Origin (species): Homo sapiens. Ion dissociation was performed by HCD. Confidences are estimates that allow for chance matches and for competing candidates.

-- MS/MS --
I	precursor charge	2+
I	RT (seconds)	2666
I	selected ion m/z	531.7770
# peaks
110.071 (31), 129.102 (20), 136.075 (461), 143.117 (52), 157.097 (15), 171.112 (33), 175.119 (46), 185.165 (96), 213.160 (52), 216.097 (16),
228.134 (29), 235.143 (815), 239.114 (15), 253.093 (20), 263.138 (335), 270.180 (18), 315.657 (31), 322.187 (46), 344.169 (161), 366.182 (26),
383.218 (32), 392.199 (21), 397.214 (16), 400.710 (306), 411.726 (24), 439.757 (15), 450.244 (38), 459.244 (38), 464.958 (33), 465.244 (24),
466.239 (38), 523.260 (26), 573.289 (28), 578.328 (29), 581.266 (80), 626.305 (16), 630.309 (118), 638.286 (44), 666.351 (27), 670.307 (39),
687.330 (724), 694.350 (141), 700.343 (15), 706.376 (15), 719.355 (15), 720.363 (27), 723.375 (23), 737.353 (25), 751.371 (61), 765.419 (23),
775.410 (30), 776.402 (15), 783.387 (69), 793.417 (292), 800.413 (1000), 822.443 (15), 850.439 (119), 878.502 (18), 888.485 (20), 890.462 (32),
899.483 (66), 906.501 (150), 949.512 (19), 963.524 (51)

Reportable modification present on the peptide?
Modifications to report: none.

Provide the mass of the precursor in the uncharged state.
First m/z − 1.00728, then × 2: 1061.539 Da.

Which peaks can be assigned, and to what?
175.119: y1, 322.187: y2, 459.244: y3, 573.289: y4, 630.309: y5, 315.657: y5²⁺, 687.330: y6, 344.169: y6²⁺, 800.413: y7, 400.710: y7²⁺, 899.483: y8, 450.244: y8²⁺, 263.138: b2, 670.307: y6-NH3, 783.387: y7-NH3, 392.199: y7-NH3²⁺, 235.143: a2, 523.260: precursor-NH3²⁺, 143.117: IG-CO internal, 171.112: IG internal, 185.165: VI-CO internal, 213.160: VI internal, 228.134: IGG internal, 270.180: VIG internal, 110.071: imm(H), 136.075: imm(Y)

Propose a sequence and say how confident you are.
YVIGGNHFR (confidence 0.99)

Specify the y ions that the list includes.
y1, y2, y3, y4, y5, y6, y7 and y8.

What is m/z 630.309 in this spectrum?
mz=630.309; ion=y5; description=the last 5 residues (GNHFR), charge 1+

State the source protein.
Kelch-like protein 9 (KLHL9, Q9P2J3), residues 496 to 504; number of other genes with the same peptide: 1.

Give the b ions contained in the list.
b2.